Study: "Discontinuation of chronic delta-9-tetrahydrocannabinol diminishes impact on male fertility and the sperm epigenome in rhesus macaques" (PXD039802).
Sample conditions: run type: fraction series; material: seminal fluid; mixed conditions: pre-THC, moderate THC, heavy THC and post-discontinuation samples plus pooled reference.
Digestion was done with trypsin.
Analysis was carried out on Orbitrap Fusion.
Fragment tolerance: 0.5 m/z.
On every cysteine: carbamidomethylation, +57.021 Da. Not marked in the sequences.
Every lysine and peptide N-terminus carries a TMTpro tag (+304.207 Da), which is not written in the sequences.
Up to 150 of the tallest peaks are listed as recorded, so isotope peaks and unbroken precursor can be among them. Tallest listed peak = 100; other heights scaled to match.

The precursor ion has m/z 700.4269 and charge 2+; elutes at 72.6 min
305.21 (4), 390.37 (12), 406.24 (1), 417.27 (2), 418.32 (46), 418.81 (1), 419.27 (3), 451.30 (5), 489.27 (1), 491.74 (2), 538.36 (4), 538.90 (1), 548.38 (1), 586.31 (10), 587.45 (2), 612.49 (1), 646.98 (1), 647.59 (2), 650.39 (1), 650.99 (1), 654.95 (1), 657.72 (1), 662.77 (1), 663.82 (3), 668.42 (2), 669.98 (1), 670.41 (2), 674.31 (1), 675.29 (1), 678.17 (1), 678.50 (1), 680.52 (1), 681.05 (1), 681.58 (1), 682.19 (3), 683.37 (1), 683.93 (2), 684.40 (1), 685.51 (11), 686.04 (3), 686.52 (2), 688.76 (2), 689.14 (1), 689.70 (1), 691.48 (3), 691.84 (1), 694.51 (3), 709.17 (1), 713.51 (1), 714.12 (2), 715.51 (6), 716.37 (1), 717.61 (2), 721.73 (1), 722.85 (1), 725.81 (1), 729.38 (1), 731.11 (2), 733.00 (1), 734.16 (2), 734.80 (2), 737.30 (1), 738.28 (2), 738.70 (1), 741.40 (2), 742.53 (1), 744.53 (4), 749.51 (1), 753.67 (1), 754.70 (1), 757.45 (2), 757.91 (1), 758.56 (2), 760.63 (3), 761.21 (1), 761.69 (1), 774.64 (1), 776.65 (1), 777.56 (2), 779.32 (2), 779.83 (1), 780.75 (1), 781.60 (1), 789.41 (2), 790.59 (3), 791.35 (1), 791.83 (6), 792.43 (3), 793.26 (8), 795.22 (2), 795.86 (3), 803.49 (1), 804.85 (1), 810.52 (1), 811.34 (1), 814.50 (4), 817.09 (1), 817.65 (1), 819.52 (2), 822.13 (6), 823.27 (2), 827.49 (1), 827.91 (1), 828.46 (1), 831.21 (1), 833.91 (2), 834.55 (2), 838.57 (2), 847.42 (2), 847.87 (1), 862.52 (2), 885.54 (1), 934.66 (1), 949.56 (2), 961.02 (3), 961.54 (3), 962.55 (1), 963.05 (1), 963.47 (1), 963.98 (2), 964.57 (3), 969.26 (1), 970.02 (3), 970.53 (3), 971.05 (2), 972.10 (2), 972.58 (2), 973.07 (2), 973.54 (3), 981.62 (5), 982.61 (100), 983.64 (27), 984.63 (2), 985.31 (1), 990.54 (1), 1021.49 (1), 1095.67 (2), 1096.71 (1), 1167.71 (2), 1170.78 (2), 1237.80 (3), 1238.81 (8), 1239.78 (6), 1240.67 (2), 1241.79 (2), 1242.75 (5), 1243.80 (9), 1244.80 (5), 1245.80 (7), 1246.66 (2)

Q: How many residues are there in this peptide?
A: Length: 7 residues.

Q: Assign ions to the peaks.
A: y1 at 451.30, y2 at 538.36, y3 at 685.51, y4 at 814.50, y6 at 982.61, b1 at 418.32, b3 at 586.31, b4 at 715.51, b5 at 862.52, b6 at 949.56, y6-H2O at 964.57, a1 at 390.37, a5 at 834.55, prec-H2O^2+ at 691.48, b3 M+1 at 587.45, b4 M+1 at 716.37, y6 M+1 at 983.64

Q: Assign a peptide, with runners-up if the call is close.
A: IPAEFSK
Assignment confidence: 0.85
Could also be: none of these (confidence 0.15)

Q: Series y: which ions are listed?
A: y1, y2, y3, y4 and y6.

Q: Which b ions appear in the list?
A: b1, b3, b4, b5 and b6.